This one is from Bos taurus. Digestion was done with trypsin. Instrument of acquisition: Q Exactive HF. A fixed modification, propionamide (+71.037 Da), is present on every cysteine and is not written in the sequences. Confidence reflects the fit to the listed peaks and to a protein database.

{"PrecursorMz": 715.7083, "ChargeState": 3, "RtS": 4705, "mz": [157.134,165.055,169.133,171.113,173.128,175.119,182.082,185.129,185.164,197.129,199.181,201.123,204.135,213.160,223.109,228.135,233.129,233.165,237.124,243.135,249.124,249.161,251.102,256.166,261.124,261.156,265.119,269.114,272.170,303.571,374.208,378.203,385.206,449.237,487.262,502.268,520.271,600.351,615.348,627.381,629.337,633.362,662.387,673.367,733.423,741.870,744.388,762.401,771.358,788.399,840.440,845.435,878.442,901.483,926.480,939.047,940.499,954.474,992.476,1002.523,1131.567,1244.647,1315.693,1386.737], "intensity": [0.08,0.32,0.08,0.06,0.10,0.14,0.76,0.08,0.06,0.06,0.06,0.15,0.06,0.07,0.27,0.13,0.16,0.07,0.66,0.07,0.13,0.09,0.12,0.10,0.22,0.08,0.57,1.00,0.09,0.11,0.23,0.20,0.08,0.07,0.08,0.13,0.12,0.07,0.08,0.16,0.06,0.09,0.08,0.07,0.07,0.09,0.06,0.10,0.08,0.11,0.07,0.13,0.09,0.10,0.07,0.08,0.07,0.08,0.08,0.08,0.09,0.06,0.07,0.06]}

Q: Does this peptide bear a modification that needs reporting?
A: No, there is none to report.

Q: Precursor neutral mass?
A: Using (m/z − 1.00728) × 3, the mass is 2144.103 Da.

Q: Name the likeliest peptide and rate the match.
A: TYLAALETLDNGKPYIISY (prob. 99%)

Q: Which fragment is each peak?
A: internal-LA-CO = 157.134; internal-IS-CO = 173.128; y1 = 182.082; internal-LA = 185.129; internal-IS = 201.123; internal-PY-CO = 233.129; a2 = 237.124; internal-LE = 243.135; y2-H2O = 251.102; internal-LAA = 256.166; internal-PY = 261.124; b2 = 265.119; y2 = 269.114; internal-PYI = 374.208; b3 = 378.203; internal-AALE = 385.206; b4 = 449.237; b5-H2O = 502.268; b5 = 520.271; b6-H2O = 615.348; b6 = 633.362; b14 2+ = 744.388; b7 = 762.401; y15-NH3 2+ = 840.440; b8-H2O = 845.435; y8 = 940.499

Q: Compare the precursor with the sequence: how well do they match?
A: We calculate m/z 715.7087, so the error is -0.5 ppm.

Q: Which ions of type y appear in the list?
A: y1, y2 and y8.

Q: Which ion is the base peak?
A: Assignment for m/z 269.114: y2, i.e. the last 2 residues (SY), charge 1+.

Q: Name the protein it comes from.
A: Aldehyde dehydrogenase, mitochondrial (ALDH2, P20000), residues 120 to 138.